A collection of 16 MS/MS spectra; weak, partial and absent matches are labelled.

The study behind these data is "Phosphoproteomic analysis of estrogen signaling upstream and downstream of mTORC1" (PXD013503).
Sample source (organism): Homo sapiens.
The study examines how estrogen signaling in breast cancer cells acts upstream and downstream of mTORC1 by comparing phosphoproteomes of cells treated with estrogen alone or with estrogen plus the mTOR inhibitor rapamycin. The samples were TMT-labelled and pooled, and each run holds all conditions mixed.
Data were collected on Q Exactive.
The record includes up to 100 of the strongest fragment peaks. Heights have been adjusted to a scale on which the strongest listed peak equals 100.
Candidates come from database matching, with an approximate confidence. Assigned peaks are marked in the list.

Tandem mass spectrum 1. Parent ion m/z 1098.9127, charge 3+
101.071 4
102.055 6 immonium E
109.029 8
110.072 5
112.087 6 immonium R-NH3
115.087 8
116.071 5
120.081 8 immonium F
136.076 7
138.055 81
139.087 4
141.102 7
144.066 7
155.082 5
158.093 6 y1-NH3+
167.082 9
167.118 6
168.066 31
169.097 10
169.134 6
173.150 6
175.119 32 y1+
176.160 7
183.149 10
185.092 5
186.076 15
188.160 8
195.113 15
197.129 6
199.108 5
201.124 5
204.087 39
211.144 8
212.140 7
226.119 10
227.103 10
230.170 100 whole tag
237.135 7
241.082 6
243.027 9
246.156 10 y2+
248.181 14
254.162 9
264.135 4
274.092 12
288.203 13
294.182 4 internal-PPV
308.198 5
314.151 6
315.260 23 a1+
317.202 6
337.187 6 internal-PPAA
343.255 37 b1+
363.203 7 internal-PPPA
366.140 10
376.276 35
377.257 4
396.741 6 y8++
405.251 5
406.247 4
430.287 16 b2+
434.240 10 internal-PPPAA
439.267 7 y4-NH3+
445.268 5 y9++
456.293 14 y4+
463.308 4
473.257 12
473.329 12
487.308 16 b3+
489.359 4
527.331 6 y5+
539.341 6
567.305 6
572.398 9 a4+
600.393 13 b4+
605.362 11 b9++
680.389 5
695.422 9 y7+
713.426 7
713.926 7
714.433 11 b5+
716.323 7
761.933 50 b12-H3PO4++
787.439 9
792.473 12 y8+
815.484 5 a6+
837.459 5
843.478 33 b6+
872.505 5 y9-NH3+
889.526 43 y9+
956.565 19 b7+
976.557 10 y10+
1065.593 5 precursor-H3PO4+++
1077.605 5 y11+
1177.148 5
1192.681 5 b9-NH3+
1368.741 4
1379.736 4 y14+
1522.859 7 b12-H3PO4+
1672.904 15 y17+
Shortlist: {"(tmt)-LSGINEIPRPFS(ph)PPVTSNTSPPPAAPLAR with an M+2 precursor": 0.98}

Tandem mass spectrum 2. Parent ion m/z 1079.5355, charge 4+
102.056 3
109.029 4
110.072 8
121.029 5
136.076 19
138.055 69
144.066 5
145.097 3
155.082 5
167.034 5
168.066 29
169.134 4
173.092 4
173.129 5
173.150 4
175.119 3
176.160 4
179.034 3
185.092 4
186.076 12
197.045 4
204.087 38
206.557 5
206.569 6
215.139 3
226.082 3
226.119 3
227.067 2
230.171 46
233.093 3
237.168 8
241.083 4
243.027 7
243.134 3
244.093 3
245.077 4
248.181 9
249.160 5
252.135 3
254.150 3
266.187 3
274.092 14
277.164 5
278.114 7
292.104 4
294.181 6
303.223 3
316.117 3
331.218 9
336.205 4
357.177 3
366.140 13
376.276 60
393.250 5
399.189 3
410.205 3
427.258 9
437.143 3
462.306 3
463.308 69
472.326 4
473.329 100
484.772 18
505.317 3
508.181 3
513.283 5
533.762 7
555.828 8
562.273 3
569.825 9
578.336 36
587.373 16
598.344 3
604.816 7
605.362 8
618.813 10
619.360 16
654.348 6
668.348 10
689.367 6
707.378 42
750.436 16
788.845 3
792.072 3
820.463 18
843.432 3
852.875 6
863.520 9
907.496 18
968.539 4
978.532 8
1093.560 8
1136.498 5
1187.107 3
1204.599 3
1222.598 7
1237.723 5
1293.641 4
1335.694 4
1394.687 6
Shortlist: unidentified

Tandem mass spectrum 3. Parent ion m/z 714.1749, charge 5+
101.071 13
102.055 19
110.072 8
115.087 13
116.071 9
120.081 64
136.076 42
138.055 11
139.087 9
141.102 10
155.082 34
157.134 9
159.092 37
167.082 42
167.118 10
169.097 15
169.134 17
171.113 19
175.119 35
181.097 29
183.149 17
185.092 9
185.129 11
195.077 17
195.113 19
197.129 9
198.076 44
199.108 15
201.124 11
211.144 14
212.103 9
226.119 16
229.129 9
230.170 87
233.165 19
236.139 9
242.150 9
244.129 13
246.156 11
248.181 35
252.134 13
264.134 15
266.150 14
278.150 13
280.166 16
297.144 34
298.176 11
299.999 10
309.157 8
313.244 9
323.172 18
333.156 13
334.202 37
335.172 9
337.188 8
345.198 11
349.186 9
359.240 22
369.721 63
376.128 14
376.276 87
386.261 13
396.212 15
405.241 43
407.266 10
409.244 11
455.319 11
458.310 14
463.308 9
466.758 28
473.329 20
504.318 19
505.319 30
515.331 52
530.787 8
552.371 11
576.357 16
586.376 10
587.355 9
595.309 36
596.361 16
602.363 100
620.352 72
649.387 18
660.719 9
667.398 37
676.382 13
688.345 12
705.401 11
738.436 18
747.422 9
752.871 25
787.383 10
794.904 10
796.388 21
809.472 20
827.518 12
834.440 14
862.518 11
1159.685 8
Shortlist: unknown

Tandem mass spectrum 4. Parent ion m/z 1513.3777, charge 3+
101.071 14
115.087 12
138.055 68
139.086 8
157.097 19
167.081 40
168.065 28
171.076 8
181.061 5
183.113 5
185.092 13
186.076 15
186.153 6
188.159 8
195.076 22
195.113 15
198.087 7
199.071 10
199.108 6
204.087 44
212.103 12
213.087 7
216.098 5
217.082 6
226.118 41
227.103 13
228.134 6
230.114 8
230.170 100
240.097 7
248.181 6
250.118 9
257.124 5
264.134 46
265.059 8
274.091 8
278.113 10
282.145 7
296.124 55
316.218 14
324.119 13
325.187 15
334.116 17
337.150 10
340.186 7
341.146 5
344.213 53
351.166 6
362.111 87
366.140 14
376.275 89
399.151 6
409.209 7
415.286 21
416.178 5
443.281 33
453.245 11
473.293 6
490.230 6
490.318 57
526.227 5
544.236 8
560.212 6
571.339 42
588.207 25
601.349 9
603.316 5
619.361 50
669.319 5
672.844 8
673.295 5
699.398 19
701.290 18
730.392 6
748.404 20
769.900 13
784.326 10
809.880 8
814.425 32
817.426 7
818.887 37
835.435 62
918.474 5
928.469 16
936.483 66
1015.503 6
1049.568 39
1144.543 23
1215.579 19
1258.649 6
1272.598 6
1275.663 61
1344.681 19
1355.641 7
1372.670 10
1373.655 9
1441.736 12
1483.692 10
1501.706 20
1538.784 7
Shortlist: unknown

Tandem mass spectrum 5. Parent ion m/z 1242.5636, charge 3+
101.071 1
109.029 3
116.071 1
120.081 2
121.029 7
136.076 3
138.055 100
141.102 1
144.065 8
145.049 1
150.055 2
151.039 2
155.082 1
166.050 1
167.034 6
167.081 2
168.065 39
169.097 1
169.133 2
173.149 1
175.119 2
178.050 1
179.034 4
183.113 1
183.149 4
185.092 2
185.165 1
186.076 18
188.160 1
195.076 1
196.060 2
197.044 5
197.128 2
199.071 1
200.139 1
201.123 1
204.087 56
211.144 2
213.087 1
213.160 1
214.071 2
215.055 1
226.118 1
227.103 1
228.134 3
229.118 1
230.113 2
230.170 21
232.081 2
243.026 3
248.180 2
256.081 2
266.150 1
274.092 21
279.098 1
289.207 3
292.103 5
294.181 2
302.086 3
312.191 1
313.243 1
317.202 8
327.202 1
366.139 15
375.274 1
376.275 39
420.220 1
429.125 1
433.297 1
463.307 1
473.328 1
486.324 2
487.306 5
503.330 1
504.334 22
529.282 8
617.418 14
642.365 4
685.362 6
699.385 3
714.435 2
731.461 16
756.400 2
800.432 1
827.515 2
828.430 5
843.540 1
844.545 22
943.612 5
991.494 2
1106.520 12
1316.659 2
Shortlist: not identified

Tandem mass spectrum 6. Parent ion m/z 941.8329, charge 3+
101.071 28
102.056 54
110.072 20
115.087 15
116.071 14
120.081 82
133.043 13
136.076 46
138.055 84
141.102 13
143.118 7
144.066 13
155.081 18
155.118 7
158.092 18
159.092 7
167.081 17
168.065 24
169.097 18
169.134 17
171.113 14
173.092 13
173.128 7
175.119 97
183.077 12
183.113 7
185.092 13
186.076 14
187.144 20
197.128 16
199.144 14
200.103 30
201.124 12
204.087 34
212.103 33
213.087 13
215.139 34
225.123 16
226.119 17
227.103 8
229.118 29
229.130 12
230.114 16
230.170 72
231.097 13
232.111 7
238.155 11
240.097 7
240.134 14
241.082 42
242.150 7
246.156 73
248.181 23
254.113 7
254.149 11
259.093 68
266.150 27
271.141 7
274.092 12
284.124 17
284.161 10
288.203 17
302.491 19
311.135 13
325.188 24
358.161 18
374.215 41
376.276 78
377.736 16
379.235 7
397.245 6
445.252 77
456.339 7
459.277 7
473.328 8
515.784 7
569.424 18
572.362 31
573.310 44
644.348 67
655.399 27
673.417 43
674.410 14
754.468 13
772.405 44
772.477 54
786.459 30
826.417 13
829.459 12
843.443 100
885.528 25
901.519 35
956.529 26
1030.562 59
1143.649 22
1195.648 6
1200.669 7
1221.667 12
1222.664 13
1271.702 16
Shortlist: no peptide assigned

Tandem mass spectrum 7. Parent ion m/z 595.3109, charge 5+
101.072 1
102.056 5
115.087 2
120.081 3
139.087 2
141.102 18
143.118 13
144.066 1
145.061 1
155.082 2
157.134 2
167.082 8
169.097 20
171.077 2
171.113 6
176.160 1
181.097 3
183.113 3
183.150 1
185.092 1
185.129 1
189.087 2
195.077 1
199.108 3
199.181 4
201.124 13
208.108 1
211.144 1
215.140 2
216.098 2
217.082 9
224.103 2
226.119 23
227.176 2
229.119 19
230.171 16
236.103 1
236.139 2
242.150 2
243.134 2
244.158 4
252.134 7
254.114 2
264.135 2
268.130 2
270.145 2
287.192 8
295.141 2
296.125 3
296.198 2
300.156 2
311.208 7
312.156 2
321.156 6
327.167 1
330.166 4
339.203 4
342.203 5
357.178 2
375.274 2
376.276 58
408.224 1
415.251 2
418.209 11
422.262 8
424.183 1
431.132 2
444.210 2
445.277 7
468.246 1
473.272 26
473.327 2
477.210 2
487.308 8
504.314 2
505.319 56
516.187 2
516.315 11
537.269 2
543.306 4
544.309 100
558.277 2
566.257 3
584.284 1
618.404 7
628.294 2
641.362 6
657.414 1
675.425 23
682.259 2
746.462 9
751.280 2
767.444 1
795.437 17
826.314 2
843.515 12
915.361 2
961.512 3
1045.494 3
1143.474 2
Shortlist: unknown

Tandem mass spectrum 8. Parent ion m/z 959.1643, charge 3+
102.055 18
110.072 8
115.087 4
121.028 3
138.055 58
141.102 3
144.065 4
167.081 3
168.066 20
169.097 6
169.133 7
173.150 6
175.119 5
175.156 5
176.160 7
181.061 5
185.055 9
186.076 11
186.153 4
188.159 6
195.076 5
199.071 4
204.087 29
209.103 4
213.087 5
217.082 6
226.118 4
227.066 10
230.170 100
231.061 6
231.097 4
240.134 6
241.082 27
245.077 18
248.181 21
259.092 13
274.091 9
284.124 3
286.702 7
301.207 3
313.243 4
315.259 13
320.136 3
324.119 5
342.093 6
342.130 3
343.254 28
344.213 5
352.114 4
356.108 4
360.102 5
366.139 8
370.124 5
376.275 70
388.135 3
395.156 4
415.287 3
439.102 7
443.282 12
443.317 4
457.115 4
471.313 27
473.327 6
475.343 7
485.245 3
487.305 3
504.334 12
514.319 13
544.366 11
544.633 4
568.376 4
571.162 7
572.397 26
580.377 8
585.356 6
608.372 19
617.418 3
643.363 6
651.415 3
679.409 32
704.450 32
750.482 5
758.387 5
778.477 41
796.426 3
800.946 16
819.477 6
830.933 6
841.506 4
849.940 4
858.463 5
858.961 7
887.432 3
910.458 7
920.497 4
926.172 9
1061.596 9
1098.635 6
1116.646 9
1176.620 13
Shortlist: unassigned

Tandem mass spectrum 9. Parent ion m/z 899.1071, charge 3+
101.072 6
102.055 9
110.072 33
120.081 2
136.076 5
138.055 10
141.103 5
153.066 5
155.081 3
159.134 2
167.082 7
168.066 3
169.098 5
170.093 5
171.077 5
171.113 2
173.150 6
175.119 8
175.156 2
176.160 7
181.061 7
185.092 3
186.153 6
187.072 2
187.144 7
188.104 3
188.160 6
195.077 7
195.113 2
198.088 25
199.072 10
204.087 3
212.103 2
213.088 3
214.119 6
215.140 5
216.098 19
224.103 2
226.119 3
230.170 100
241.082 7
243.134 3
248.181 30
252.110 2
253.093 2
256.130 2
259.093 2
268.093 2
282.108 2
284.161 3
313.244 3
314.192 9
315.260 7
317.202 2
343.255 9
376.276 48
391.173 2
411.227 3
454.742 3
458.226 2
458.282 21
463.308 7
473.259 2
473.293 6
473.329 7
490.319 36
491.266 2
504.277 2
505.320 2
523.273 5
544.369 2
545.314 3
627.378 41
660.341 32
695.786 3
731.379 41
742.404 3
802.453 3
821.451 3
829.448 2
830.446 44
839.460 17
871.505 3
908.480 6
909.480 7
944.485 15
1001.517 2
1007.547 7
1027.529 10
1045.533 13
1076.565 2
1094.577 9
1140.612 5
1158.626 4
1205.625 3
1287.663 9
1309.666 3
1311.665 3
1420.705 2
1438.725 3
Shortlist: unknown

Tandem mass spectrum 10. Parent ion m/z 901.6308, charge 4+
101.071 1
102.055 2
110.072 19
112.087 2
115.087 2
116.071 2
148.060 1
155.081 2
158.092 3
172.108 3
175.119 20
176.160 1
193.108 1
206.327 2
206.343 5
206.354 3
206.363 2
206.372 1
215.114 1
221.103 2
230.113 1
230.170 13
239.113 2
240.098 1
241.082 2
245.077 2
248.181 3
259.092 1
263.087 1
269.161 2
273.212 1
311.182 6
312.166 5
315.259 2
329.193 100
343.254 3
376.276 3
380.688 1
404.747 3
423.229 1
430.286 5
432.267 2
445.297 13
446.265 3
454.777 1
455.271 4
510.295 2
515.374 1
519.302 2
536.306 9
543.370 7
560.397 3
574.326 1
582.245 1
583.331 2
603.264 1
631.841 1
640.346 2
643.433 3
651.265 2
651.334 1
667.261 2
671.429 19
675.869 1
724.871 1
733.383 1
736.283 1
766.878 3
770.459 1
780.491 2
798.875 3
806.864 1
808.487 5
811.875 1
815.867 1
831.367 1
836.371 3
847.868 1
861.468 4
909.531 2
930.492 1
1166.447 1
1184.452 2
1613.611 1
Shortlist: no reliable match

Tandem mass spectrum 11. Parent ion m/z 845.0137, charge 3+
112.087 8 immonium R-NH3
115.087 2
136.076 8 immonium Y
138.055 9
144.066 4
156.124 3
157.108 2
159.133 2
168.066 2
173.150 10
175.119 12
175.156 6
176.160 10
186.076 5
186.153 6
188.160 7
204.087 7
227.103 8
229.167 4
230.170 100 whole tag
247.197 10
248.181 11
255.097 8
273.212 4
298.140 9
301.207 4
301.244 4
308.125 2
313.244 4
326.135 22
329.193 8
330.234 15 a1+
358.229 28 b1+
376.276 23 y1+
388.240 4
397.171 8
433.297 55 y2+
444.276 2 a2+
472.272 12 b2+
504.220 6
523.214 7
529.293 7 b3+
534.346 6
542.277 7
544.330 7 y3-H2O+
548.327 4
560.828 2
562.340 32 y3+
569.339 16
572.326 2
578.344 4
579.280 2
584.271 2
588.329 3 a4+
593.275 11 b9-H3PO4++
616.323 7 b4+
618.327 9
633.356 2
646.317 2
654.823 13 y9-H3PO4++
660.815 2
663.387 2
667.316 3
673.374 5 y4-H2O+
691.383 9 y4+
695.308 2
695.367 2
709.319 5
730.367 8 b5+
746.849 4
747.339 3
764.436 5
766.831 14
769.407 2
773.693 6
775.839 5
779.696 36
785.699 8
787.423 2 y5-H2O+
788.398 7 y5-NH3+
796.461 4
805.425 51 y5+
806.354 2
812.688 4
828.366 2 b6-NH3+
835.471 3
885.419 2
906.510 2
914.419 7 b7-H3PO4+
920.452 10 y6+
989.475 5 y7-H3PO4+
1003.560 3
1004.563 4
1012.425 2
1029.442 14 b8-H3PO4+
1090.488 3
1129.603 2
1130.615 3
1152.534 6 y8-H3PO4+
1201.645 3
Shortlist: {"(tmt)-QNGSNDS(ph)DRYS(ph)DNEEGK(tmt)": 0.95}

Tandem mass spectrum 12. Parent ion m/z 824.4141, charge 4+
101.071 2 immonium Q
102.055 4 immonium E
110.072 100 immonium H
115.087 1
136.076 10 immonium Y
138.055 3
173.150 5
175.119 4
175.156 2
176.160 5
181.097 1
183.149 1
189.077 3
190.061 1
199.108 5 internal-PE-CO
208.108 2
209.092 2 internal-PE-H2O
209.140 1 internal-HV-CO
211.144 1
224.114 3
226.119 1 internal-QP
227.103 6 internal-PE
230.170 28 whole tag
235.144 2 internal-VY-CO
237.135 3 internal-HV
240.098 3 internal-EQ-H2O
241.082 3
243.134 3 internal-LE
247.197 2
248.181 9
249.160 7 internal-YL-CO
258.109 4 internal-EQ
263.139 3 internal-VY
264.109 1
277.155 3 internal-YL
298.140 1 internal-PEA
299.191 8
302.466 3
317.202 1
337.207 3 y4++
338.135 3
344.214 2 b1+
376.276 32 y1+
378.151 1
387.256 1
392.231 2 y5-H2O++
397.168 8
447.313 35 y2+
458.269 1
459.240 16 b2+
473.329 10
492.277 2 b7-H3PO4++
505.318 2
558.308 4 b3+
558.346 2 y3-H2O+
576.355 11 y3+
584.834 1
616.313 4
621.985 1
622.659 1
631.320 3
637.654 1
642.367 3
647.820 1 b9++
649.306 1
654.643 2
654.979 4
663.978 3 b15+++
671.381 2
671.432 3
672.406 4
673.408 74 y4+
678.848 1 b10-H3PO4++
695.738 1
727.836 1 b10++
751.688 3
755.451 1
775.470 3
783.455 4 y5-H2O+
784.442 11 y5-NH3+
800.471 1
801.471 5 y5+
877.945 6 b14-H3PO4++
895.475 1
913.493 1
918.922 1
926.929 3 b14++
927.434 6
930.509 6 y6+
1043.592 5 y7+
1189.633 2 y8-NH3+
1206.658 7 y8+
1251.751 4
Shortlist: {"(tmt)-NDVLSRS(ph)NVC(cam)INGNHVYLEQPEAK(tmt)": 0.55, "(tmt)-NDVLS(ph)RSNVC(cam)INGNHVYLEQPEAK(tmt)": 0.45}

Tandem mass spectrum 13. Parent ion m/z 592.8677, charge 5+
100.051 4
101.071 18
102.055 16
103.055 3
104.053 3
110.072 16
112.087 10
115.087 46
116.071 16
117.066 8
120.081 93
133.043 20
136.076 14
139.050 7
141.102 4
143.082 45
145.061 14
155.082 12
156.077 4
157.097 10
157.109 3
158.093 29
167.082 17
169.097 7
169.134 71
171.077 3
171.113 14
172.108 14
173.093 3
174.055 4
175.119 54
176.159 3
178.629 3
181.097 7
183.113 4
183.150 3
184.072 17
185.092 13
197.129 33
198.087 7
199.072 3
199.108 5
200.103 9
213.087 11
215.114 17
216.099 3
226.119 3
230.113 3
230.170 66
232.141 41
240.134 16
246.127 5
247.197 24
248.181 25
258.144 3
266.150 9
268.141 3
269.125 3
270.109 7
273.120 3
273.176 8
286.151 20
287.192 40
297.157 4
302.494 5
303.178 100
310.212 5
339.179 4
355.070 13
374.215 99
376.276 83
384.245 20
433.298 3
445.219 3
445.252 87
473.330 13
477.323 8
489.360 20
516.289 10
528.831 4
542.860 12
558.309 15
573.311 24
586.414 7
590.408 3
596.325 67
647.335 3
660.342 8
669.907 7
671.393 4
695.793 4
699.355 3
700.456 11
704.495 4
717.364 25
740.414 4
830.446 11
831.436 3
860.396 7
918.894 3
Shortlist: unidentified

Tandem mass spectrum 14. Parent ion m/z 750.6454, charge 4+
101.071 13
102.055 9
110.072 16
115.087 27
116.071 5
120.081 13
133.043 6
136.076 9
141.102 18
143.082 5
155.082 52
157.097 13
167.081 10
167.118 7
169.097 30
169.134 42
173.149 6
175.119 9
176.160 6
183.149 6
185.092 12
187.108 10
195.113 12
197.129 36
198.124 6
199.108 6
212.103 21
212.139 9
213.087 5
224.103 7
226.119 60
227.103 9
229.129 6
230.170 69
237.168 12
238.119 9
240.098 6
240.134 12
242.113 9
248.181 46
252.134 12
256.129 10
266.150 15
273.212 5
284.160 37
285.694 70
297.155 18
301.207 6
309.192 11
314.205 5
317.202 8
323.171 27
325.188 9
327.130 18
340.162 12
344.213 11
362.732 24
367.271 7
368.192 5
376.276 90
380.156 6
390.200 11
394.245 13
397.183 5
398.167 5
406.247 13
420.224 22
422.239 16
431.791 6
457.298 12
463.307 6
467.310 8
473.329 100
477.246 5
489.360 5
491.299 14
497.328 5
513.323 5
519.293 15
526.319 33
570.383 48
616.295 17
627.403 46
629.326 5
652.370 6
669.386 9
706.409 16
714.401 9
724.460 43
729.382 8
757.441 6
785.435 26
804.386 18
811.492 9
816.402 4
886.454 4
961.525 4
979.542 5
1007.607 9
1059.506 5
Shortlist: unknown

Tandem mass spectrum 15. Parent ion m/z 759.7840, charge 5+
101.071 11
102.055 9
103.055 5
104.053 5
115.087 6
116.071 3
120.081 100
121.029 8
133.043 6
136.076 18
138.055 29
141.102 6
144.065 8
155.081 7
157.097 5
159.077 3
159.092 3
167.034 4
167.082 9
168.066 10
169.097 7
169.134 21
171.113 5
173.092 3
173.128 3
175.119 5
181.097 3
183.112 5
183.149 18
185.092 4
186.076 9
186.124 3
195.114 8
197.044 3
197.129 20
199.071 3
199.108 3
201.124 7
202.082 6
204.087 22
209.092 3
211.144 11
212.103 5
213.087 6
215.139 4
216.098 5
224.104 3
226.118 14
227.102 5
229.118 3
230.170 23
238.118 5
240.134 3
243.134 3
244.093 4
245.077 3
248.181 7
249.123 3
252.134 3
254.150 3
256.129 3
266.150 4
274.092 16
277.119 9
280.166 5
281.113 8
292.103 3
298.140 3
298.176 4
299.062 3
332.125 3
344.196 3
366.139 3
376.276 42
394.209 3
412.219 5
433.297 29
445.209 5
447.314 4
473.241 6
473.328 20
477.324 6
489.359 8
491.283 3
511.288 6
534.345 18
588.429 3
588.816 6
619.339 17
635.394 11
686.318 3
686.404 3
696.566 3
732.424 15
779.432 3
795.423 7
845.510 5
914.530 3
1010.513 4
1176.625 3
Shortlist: no confident match

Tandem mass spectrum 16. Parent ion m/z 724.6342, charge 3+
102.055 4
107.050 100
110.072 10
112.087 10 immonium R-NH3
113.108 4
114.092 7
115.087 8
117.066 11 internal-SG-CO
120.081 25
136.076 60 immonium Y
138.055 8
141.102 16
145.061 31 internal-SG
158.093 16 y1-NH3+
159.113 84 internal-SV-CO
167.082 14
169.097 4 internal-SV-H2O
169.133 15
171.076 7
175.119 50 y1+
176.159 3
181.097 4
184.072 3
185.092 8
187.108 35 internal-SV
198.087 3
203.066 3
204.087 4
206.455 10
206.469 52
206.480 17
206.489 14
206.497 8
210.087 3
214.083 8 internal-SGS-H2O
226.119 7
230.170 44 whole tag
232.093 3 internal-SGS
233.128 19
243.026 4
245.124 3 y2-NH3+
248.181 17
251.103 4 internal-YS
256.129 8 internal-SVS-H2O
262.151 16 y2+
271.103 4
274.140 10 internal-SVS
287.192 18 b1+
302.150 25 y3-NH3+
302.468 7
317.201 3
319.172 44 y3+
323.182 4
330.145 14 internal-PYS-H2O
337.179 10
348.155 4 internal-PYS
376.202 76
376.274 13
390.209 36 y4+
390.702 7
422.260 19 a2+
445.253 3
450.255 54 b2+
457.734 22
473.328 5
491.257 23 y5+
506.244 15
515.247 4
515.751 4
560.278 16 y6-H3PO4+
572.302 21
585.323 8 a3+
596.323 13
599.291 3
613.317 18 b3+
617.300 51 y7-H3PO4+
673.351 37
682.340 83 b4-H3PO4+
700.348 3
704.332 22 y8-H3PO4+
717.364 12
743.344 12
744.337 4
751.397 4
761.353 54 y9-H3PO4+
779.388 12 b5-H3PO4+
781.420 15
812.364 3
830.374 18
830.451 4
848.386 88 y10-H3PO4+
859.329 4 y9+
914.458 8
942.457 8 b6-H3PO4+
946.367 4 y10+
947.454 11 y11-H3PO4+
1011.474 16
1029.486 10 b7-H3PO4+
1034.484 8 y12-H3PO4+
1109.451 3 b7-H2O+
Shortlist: {"(tmt)-GYYS(ph)PYSVSGSGS(ph)TAGSR": 0.95}